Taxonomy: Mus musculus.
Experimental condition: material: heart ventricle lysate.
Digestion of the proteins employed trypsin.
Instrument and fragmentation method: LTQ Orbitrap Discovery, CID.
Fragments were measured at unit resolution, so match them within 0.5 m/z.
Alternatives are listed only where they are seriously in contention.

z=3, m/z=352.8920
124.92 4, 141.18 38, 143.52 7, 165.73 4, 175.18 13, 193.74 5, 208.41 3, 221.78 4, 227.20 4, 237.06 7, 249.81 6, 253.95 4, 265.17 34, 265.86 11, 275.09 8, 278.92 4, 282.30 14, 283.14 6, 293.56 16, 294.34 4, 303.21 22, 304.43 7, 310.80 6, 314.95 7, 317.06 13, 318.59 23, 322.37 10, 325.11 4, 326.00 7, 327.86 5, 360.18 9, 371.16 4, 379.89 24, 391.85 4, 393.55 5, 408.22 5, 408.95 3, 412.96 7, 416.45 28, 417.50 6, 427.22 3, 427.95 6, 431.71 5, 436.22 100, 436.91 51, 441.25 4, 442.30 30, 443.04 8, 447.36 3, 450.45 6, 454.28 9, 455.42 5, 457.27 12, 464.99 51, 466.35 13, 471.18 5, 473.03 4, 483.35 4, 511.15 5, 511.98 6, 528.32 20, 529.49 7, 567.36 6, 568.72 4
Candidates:
1. (+57.02)-KLNDLIKR	low, 50%
2. K(+57.02)LNDLIKR	very low, 10%
Too few site-determining ions to place the modification firmly.
Fragment annotation (first sequence):
m/z 175.18: y1
m/z 303.21: y2
m/z 416.45: y3
m/z 379.89: y6(2+)
m/z 436.22: y7(2+)
m/z 528.32: b4
m/z 282.30: b2-NH3
m/z 417.50: y3 13C